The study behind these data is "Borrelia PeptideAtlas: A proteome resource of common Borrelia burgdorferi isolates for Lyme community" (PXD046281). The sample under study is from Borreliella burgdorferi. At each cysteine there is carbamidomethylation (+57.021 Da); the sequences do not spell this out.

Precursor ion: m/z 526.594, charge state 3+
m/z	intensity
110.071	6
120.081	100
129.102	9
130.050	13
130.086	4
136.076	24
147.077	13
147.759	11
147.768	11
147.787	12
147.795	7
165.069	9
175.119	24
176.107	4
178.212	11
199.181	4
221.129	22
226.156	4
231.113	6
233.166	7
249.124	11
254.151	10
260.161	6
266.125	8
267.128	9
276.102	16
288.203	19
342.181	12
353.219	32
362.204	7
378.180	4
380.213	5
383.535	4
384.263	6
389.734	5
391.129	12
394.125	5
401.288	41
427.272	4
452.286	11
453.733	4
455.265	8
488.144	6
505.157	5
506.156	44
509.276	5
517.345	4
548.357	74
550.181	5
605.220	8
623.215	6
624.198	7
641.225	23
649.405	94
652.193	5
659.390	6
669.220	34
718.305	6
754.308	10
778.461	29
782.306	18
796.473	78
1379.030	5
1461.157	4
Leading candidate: M[Oxidation]QDDYIFTFLIR
Confidence: firm
Mods: oxidation on M1
Intensity explained: 72%
Bonds covered: 10 of 11
Observed mass: 1576.760 Da
Residues whose order the peaks leave open: M1-Q2
Fragment assignments:
110.071	6	?
120.081	100	Imm-F
129.102	9	?
130.050	13	?
130.086	4	?
136.076	24	Imm-Y
147.077	13	?
147.759	11	?
147.768	11	?
147.787	12	?
147.795	7	?
165.069	9	?
175.119	24	y1
176.107	4	?
178.212	11	?
199.181	4	?
221.129	22	internal FT-CO
226.156	4	?
231.113	6	internal FT-H2O
233.166	7	?
249.124	11	internal FT
254.151	10	?
260.161	6	?
266.125	8	?
267.128	9	?
276.102	16	b2
288.203	19	y2
342.181	12	?
353.219	32	?
362.204	7	internal IFT
378.180	4	?
380.213	5	?
383.535	4	?
384.263	6	y3-NH3
389.734	5	y6-H2O²⁺
391.129	12	b3
394.125	5	internal DDY
401.288	41	y3
427.272	4	?
452.286	11	?
453.733	4	?
455.265	8	?
488.144	6	b4-H2O
505.157	5	?
506.156	44	b4
509.276	5	internal IFTF
517.345	4	?
548.357	74	y4
550.181	5	?
605.220	8	b5-CH4SO
623.215	6	?
624.198	7	?
641.225	23	a5
649.405	94	y5
652.193	5	b5-NH3
659.390	6	?
669.220	34	b5
718.305	6	b6-CH4SO
754.308	10	a6
778.461	29	y6-H2O
782.306	18	b6
796.473	78	y6
1379.030	5	?
1461.157	4	?